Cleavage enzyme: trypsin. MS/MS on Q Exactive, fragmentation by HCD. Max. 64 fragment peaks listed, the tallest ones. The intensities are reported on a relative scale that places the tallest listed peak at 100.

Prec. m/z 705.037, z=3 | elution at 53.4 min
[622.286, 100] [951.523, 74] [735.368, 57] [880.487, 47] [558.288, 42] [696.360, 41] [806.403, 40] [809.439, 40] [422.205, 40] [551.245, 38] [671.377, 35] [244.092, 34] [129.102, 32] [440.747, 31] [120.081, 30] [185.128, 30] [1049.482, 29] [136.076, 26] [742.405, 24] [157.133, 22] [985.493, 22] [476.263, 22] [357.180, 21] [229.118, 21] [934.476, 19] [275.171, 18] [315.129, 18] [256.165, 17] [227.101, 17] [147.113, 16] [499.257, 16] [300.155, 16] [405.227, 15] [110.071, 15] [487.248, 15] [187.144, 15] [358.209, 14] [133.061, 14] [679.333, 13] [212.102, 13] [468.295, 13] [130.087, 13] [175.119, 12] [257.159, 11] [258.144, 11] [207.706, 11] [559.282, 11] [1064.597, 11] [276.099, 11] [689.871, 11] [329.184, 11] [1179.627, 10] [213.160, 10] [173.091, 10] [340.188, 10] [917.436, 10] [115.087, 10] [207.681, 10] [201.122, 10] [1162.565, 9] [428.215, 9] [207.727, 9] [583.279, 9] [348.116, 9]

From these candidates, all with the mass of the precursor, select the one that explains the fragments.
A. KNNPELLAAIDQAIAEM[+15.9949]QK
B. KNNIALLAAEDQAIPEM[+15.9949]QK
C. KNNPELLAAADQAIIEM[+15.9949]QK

A, sequence KNNPELLAAIDQAIAEM[+15.9949]QK.

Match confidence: 99%
Assigned peaks: [(622.29, "y5"), (951.52, "b9"), (735.37, "y6"), (880.49, "b8"), (558.29, "y5-CH4SO"), (696.36, "b6"), (806.40, "y7"), (809.44, "b7"), (422.21, "y3"), (551.25, "y4"), (244.09, "internal-DQ"), (129.10, "y1-H2O"), (440.75, "b8++"), (185.13, "internal-LA"), (1049.48, "y9"), (742.41, "y7-CH4SO"), (157.13, "internal-LA-CO"), (985.49, "y9-CH4SO"), (476.26, "b9++"), (229.12, "internal-ID"), (934.48, "y8"), (275.17, "y2"), (315.13, "internal-DQA"), (256.17, "internal-LAA"), (227.10, "internal-PE"), (147.11, "y1"), (300.16, "internal-AID"), (405.23, "b7++"), (487.25, "y4-CH4SO"), (358.21, "y3-CH4SO"), (679.33, "b6-NH3"), (212.10, "internal-NP"), (130.09, "y1-NH3"), (257.16, "y2-H2O"), (258.14, "y2-NH3"), (1064.60, "b10"), (276.10, "internal-M[+15.9949]Q"), (689.87, "b13++"), (1179.63, "b11"), (340.19, "internal-PEL"), (917.44, "y8-NH3"), (201.12, "internal-ID-CO"), (1162.57, "y10"), (428.22, "internal-AIDQ"), (583.28, "b5")]